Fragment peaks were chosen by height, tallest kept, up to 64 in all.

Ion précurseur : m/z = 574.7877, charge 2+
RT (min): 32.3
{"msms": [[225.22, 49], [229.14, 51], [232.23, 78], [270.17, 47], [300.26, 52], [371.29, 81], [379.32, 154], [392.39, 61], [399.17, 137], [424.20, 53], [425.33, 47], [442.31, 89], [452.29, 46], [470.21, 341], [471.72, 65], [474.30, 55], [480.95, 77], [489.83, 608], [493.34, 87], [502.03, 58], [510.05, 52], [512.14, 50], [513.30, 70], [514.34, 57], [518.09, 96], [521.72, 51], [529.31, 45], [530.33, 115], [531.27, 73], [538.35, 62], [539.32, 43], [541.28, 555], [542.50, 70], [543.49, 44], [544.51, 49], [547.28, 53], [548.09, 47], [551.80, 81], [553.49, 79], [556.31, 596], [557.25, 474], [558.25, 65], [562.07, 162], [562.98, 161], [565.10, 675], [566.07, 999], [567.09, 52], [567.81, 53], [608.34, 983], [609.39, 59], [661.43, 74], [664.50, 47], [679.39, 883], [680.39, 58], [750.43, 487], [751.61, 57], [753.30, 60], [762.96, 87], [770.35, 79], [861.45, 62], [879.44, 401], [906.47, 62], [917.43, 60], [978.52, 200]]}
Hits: {"AVVEAAN(+0.98)NFGR": "moderate", "AVVEAANN(+0.98)FGR": "very low"}
The doubt is over which residue is modified.
Protein match: NAD(P) transhydrogenase, mitochondrial (CGI_10012611, K1QU53)
Precursor neutral mass: 1147.561 Da
Peak annotations for the leading candidate:
- 566.07: precursor-H2O²⁺
- 608.34: y5
- 679.39: y6
- 489.83: y9²⁺
- 541.28: b6
- 750.43: y7
- 879.44: y8
- 470.21: b5
- 978.52: y9
- 379.32: y3
- 399.17: b4
- 530.33: y10-H2O²⁺
- 442.31: a5
- 493.34: y4
- 371.29: a4
- 770.35: b8
- 232.23: y2
- 861.45: y8-H2O
- 917.43: b9
- 753.30: b8-NH3
- 609.39: y5 13C
- 680.39: y6 13C
- 751.61: y7 13C
- 270.17: b3
- 452.29: b5-H2O

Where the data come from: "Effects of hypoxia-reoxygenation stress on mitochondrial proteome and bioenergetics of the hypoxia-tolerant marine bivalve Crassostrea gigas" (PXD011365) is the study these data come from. Sample source (organism): Magallana gigas. Conditions of this sample: material: gill mitochondria. Digested with trypsin. Precursors were fragmented using CID. Expect fragment mass errors of up to 0.5 m/z.